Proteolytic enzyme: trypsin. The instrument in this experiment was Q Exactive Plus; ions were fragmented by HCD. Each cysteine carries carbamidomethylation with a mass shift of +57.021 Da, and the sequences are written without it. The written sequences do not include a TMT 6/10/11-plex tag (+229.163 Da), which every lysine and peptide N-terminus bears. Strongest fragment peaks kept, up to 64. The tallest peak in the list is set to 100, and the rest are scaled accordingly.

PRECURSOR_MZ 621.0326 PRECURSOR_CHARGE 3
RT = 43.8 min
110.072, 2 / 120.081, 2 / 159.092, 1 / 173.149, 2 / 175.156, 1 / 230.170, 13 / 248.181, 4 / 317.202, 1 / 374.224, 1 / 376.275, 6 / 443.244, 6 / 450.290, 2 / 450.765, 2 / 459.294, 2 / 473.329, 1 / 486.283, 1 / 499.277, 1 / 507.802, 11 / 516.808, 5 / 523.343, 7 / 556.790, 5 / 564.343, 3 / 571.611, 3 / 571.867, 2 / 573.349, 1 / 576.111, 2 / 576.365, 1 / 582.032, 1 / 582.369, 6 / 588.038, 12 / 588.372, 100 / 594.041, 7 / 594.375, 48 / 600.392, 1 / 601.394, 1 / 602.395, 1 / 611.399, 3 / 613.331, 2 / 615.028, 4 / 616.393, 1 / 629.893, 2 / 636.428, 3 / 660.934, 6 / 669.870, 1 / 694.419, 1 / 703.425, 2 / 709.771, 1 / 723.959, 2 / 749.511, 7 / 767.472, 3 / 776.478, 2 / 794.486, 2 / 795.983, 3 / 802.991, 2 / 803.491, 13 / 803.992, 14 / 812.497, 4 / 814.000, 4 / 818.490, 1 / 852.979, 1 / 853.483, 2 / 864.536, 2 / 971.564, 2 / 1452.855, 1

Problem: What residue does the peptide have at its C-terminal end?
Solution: Lysine, symbol K.

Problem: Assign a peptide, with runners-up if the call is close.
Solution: SGS[Phospho]VKDLIFK
Reliability: very high, 99%

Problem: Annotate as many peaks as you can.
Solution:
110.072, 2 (unknown) / 120.081, 2 (Imm-F) / 159.092, 1 (unknown) / 173.149, 2 (unknown) / 175.156, 1 (unknown) / 230.170, 13 (whole tag) / 248.181, 4 (unknown) / 317.202, 1 (b1) / 374.224, 1 (b2) / 376.275, 6 (y1) / 443.244, 6 (b3-H3PO4) / 450.290, 2 (b5-H3PO4²⁺) / 450.765, 2 (unknown) / 459.294, 2 (unknown) / 473.329, 1 (unknown) / 486.283, 1 (unknown) / 499.277, 1 (b5²⁺) / 507.802, 11 (b6-H3PO4²⁺) / 516.808, 5 (unknown) / 523.343, 7 (y2) / 556.790, 5 (b6²⁺) / 564.343, 3 (b7-H3PO4²⁺) / 571.611, 3 (unknown) / 571.867, 2 (unknown) / 573.349, 1 (unknown) / 576.111, 2 (unknown) / 576.365, 1 (unknown) / 582.032, 1 (unknown) / 582.369, 6 (unknown) / 588.038, 12 (unknown) / 588.372, 100 (prec-H3PO4³⁺) / 594.041, 7 (unknown) / 594.375, 48 (unknown) / 600.392, 1 (unknown) / 601.394, 1 (unknown) / 602.395, 1 (y6-H2O²⁺) / 611.399, 3 (y6²⁺) / 613.331, 2 (b7²⁺) / 615.028, 4 (prec-H2O³⁺) / 616.393, 1 (unknown) / 629.893, 2 (unknown) / 636.428, 3 (y3) / 660.934, 6 (y7²⁺) / 669.870, 1 (b8²⁺) / 694.419, 1 (b9-H3PO4²⁺) / 703.425, 2 (unknown) / 709.771, 1 (unknown) / 723.959, 2 (y9-H3PO4²⁺) / 749.511, 7 (y4) / 767.472, 3 (unknown) / 776.478, 2 (unknown) / 794.486, 2 (unknown) / 795.983, 3 (unknown) / 802.991, 2 (unknown) / 803.491, 13 (unknown) / 803.992, 14 (unknown) / 812.497, 4 (unknown) / 814.000, 4 (unknown) / 818.490, 1 (unknown) / 852.979, 1 (unknown) / 853.483, 2 (unknown) / 864.536, 2 (y5) / 971.564, 2 (unknown) / 1452.855, 1 (unknown)

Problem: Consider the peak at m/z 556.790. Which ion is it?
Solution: The ion b6²⁺ accounts for m/z 556.790: the first 6 residues (SGSVKD), charge 2+.